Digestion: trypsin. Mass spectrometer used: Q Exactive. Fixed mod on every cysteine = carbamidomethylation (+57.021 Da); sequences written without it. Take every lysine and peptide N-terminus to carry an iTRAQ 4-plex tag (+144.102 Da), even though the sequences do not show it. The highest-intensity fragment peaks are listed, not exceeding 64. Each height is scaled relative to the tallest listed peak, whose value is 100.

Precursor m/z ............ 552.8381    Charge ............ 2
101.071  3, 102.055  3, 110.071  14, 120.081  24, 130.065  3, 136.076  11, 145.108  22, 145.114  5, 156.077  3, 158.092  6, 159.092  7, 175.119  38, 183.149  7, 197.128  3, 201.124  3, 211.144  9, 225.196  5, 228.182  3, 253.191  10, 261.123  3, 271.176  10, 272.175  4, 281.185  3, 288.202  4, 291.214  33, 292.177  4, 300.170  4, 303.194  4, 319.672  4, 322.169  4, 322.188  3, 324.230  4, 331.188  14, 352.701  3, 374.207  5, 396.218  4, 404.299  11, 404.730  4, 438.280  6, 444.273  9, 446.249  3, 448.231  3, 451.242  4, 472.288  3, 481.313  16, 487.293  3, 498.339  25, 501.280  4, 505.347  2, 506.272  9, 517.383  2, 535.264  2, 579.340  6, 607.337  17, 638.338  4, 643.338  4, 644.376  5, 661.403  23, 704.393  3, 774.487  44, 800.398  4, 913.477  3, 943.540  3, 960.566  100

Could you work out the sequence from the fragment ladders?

Taking the precursor at m/z 552.8381 with its charge of 2+, we get a neutral mass of 1103.662 Da.

In the y series, reading runs from the C-terminus and begins at water plus a proton (19.018):
y1 175.119: +156.101 = R
y2 288.202: +113.083 = L/I
y4 498.339: +210.137 = a gap that fits L/I + P (order open)
y5 661.403: +163.064 = Y
y6 774.487: +113.084 = L/I
Last y -> MH+ (whole peptide): 330.18 = W with the terminal +144.10

b series from the N-terminal end, starting value H+ (1.007):
b1 331.188: +330.181 = W with the terminal +144.10
b2 444.273: +113.085 = L/I
b3 607.337: +163.064 = Y
b4 704.393: +97.056 = P
Step from the last b ion to MH+ less water: 382.27 = residues not identified by this step

Across the two ladders, b 704.393 to the complement of y 288.202: 113.08 = L/I

The peptide WLYPILR is the match, with a theoretical mass of 1103.661 Da. The masses do not tell L from I, so that choice is not read from the ladders.

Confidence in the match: high, 99%
Explained peaks: 175.119 -> y1 | 288.202 -> y2 | 498.339 -> y4 | 661.403 -> y5 | 774.487 -> y6 | 331.188 -> b1 | 444.273 -> b2 | 607.337 -> b3 | 704.393 -> b4 | 158.092 -> y1-NH3 | 271.176 -> y2-NH3 | 481.313 -> y4-NH3 | 644.376 -> y5-NH3 | 303.194 -> a1 | 579.340 -> a3 | 324.230 -> int. PIL | 374.207 -> int. LYP | 487.293 -> int. LYPI | 136.076 -> imm(Y) | 159.092 -> imm(W) | 145.108 -> cleaved tag